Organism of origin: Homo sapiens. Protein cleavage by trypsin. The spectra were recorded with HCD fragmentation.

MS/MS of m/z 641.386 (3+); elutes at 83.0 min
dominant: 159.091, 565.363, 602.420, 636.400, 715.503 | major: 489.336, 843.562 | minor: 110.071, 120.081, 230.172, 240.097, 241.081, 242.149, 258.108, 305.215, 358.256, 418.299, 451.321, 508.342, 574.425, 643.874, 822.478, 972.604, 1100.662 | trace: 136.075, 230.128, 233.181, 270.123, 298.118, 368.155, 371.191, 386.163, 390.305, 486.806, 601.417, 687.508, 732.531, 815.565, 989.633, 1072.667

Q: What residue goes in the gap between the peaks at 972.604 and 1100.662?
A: gap=128.058; residue=glutamine (Q); residue mass=128.059

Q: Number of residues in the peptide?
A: A total of 12 residues.

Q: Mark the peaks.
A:
451.321 → y1+ +K[TMTpro]
508.342 → y2+ +G
565.363 → y3+ +G
636.400 → y4+ +A
822.478 → y5+ +W
418.299 → b1+ +[TMTpro]-L
489.336 → b2+ +A
602.420 → b3+ +L
715.503 → b4+ +L
843.562 → b5+ +Q
972.604 → b6+ +E
1100.662 → b7+ +Q
390.305 → a1+
574.425 → a3+
687.508 → a4+
815.565 → a5+
1072.667 → a7+
240.097 → internal QE-H2O
242.149 → internal LQ
258.108 → internal QE
371.191 → internal LQE
159.091 → Imm-W
305.215 → tag ion

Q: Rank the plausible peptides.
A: [TMTpro]-LALLQEQWAGGK[TMTpro]
Chance of being right: 99%

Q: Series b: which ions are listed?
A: b1, b2, b3, b4, b5, b6 and b7.

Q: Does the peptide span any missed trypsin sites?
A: No missed cleavages.